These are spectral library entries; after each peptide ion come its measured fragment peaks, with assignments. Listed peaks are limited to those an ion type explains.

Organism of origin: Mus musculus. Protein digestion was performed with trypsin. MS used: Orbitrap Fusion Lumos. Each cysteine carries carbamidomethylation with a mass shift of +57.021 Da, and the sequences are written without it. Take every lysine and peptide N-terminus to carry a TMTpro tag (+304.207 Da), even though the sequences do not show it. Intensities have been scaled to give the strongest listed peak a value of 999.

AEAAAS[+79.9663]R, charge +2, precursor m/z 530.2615
175.119 26 y1
376.251 13 b1
457.251 44 y5-H3PO4
481.273 999 prec-H3PO4(2+)
505.294 24 b2
576.331 35 b3
586.294 10 y6-H3PO4
647.368 34 b4
Match confidence: confident, 99%

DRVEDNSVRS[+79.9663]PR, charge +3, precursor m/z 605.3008
112.087 114 R-NH3 immonium
157.108 57 y1-H2O
158.092 62 y1-NH3
175.119 496 y1
254.161 82 y2-H2O
255.145 81 y2-NH3
272.171 999 y2
288.675 145 b2(2+)
305.214 139 whole tag
341.193 131 y3-H3PO4
399.222 175 y7-H3PO4(2+)
402.730 181 b4(2+)
420.241 203 b1
456.734 79 y8-H3PO4(2+)
460.243 883 b5(2+)
560.781 145 b7(2+)
599.624 149 prec-NH3(3+)
658.384 89 b3-NH3
679.360 77 b9-H2O(2+)
679.853 143 b9-NH3(2+)
688.365 190 b9(2+)
722.874 486 b10-H3PO4(2+)
797.437 340 y7-H3PO4
895.415 103 y7
912.462 51 y8-H3PO4
919.479 203 b5
1120.555 79 b7
1296.675 270 y11-H3PO4
Match confidence: confident, 99%

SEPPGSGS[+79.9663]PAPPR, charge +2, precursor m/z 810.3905
158.092 11 y1-NH3
175.119 81 y1
255.145 30 y2-NH3
272.171 25 y2
305.214 42 whole tag
351.214 33 y3-H2O
352.198 150 y3-NH3
364.251 20 a1
369.224 326 y3
392.246 106 b1
440.261 13 y4
452.735 16 y10-H3PO4(2+)
493.294 82 a2
501.261 28 y11-H3PO4(2+)
503.278 31 b2-H2O
520.288 13 y5-NH3
521.289 257 b2
537.314 443 y5
606.336 15 y6-H3PO4
618.342 53 b3
663.356 26 y7-H3PO4
750.389 15 y8-H3PO4
761.402 999 prec-H3PO4(2+)
772.415 22 b5
801.384 17 prec-H2O(2+)
807.410 52 y9-H3PO4
859.448 33 b6
904.463 49 y10-H3PO4
905.386 22 y9
916.470 15 b7
985.490 113 b8-H3PO4
1001.516 424 y11-H3PO4
1082.542 16 b9-H3PO4
1099.492 31 y11
1130.558 36 y12-H3PO4
1153.580 60 b10-H3PO4
Match confidence: confident, 99%